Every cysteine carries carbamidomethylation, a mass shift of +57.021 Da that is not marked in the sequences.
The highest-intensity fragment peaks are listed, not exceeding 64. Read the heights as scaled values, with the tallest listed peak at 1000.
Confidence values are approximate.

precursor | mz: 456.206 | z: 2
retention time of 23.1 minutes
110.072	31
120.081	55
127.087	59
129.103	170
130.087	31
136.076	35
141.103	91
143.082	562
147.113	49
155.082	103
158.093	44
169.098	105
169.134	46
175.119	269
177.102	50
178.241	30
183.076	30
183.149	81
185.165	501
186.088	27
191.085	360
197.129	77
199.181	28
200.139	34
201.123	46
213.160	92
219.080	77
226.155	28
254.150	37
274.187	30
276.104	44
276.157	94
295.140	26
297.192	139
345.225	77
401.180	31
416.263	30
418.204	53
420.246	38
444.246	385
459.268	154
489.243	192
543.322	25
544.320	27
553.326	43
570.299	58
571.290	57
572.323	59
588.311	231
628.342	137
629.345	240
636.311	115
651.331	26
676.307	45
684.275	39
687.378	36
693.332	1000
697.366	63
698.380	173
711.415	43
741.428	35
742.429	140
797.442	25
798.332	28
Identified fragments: 175.12 y1 +R; 418.20 y3 +NE; 489.24 y4 +A; 636.31 y5 +F; 693.33 y6 +G; 219.08 b2 +SM; 276.10 b3 +G; 158.09 y1-NH3; 401.18 y3-NH3; 676.31 y6-NH3; 191.09 a2; 120.08 imm. F
Top candidate: SMGFANER
Reliability: firm
Modifications: none; Elemental formula: C37H58N12O13S; Share of listed intensity explained: 32%; Cleavages seen: 5 of 7; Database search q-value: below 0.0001

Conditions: Sample species: Moorella thermoacetica ATCC 39073. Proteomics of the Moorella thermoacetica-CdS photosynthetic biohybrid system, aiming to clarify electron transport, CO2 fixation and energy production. Recorded for this sample: strain: ATCC 39073. Proteolysis: trypsin. Peptides were fragmented with HCD and the spectra were recorded on Orbitrap Fusion Lumos.